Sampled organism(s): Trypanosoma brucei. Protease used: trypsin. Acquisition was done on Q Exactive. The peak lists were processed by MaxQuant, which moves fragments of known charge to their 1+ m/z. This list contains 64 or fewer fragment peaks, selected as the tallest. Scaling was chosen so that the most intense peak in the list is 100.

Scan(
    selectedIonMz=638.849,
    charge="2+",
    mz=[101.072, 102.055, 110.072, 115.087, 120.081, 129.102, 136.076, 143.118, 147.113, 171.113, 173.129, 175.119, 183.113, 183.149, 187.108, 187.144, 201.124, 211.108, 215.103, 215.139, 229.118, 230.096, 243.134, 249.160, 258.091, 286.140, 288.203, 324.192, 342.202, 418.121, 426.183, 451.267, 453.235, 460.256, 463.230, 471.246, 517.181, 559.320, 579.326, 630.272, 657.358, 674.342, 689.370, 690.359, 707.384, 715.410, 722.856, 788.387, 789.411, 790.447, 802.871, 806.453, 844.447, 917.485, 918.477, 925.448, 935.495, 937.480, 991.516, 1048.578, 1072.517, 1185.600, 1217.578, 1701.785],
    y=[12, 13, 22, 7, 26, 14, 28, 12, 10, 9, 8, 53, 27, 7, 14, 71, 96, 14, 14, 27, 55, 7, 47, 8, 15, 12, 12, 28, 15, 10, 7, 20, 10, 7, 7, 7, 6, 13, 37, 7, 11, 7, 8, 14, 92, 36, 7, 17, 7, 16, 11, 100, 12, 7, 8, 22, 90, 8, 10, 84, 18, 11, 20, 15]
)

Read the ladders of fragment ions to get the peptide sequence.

The precursor at m/z 638.849, charge 2+, has a neutral mass of 1275.683 Da.

y-ion ladder, read starting at the C-terminus, from H2O plus a proton (19.018):
y1 175.119: +156.101 = R
y2 288.203: +113.084 = L/I
y3 451.267: +163.064 = Y
y4 579.326: +128.059 = Q
y5 707.384: +128.058 = Q
y6 806.453: +99.069 = V
y7 935.495: +129.042 = E
y8 1048.578: +113.083 = L/I
Gap between the last y ion and the whole peptide (MH+): 228.11 = possibly D + L/I, or E + V, or M + P

b series read N-terminus first; origin at a proton (1.007):
b2 229.118: +228.111 = possibly D + L/I, or E + V, or M + P
b3 342.202: +113.084 = L/I
b4 471.246: +129.044 = E

Sequence with mass gaps: {228.111}LEVQQYLR. Leu and Ile weigh the same, so both are written L.

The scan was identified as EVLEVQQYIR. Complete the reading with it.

Gap 228.111 -> EV (228.111)
Calculated mass 1275.682 Da; observed 1275.683 Da.

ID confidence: 0.99
Labelled peaks:
175.119,y(1)
288.203,y(2)
451.267,y(3)
579.326,y(4)
707.384,y(5)
806.453,y(6)
935.495,y(7)
1048.578,y(8)
229.118,b(2)
342.202,b(3)
471.246,b(4)
690.359,y(5)-NH3
917.485,y(7)-H2O
918.477,y(7)-NH3
211.108,b(2)-H2O
324.192,b(3)-H2O
453.235,b(4)-H2O
102.055,a(1)
201.124,a(2)
215.139,int(LE-CO)
243.134,int(LE)
101.072,Imm-Q
136.076,Imm-Y